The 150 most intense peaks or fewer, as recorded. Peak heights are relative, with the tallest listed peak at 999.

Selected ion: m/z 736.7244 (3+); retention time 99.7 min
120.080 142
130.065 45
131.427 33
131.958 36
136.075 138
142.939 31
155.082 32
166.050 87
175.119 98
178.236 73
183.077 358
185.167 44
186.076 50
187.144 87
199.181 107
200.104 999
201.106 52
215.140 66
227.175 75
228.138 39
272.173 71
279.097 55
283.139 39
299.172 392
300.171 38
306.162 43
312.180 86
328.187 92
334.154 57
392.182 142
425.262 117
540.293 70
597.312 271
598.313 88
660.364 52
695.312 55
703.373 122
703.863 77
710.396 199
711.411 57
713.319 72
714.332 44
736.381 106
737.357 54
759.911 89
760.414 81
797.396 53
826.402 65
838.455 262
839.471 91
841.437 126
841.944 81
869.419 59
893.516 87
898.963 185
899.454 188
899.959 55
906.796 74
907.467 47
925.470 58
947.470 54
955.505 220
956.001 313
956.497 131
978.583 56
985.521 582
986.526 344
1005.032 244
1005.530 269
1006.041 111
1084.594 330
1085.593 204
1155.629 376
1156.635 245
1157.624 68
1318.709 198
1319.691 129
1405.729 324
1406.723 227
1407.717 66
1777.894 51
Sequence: AQVLDYLSYAVFQLGDLHR (prob. 0.99)
Mods: none; Elemental formula: C102H154N26O29; Calculated monoisotopic mass: 2207.1375 Da; Precursor error: +6.3 ppm; Bonds covered: 17 of 18; Neutral mass: 2207.151 Da
Annotation: imm(F) at 120.080; imm(Y) at 136.075; y_1 at 175.119; b_2-NH3 at 183.077; b_2 at 200.104; b_2 iso1 at 201.106; int. DY at 279.097; b_3 at 299.172; y_2 at 312.180; int. VLD at 328.187; int. LDY at 392.182; y_3 at 425.262; y_4 at 540.293; y_5 at 597.312; y_5 iso1 at 598.313; y_12++ at 703.373; y_6 at 710.396; y_13++ at 759.911; y_13++ iso1 at 760.414; y_7 at 838.455; y_14++ at 841.437; y_14++ iso1 at 841.944; y_15++ at 898.963; y_16++ at 955.505; y_16++ iso1 at 956.001; y_16++ iso2 at 956.497; y_8 at 985.521; y_8 iso1 at 986.526; y_17++ at 1005.032; y_17++ iso1 at 1005.530; y_9 at 1084.594; y_9 iso1 at 1085.593; y_10 at 1155.629; y_10 iso1 at 1156.635; y_11 at 1318.709; y_12 at 1405.729; y_12 iso1 at 1406.723; y_12 iso2 at 1407.717

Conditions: Protease used: trypsin. MS/MS on Orbitrap Fusion Lumos, fragmentation by HCD.